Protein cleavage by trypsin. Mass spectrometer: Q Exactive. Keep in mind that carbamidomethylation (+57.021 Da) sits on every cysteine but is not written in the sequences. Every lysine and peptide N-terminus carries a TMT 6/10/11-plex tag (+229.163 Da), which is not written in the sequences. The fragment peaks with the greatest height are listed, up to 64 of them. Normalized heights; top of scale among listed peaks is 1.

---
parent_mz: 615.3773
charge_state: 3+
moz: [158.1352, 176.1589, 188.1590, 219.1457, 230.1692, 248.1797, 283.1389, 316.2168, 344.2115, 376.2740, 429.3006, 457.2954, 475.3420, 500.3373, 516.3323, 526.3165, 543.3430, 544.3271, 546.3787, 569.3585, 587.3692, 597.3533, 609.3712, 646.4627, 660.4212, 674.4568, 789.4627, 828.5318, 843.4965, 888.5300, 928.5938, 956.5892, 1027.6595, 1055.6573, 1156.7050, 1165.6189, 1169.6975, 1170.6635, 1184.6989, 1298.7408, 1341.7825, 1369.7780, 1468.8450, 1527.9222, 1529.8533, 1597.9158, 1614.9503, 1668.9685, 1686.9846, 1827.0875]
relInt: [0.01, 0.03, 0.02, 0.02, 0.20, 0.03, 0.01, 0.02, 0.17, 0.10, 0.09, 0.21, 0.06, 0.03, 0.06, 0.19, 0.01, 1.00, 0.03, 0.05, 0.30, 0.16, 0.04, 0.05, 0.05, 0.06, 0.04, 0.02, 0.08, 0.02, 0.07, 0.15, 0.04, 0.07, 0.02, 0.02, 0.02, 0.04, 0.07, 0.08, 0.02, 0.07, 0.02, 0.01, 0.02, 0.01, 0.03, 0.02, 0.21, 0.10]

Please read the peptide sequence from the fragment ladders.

Charge 3+ and m/z 615.3773 put the neutral mass of the precursor at 1843.110 Da.

y ions in order from the C-terminus, measured from water plus a proton (19.018):
y1 376.2740: +357.2562 = K(+229.16)
y2 475.3420: +99.0680 = V
y3 546.3787: +71.0367 = A
y4 660.4212: +114.0425 = N
y5 789.4627: +129.0415 = E
y6 888.5300: +99.0673 = V
y? 1170.6635: +282.1335 = an unassigned stretch
y? 1527.9222: +357.2587 = K(+229.16)
Intact peptide (MH+) less the final y ion: 316.20 = S with the terminal +229.16

The b series goes from the N-terminus, and its starting value is a proton (1.007):
b2 674.4568: +673.4495 = a gap consistent with K(+229.16) + S, after taking off the terminal +229.16
b4 828.5318: +154.0750 = a gap consistent with G + P
b5 956.5892: +128.0574 = Q
b6 1055.6573: +99.0681 = V
b7 1184.6989: +129.0416 = E
b8 1298.7408: +114.0419 = N
b9 1369.7780: +71.0372 = A
b10 1468.8450: +99.0670 = V
From: last b ion; to: whole peptide (MH+ - H2O); difference: 357.26 = K(+229.16)

The steps fix SK[154.0750 Da]QVENAVK, where a mass stands for residues that they leave open.

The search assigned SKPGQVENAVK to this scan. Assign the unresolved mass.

Gap 154.0750 -> PG (154.074)
Calculated mass 1843.114 Da; observed 1843.110 Da.

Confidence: firm
Fragment annotation: whole tag = 230.1692, PGQ internal = 283.1389, y1+ = 376.2740, y2+ = 475.3420, y3+ = 546.3787, p-H2O+++ = 609.3712, a2+ = 646.4627, y4+ = 660.4212, b2+ = 674.4568, y5+ = 789.4627, b4+ = 828.5318, y6+ = 888.5300, a5+ = 928.5938, b5+ = 956.5892, a6+ = 1027.6595, b6+ = 1055.6573, a7+ = 1156.7050, y9+ = 1170.6635, b7+ = 1184.6989, b8+ = 1298.7408, a9+ = 1341.7825, b9+ = 1369.7780, b10+ = 1468.8450, y10+ = 1527.9222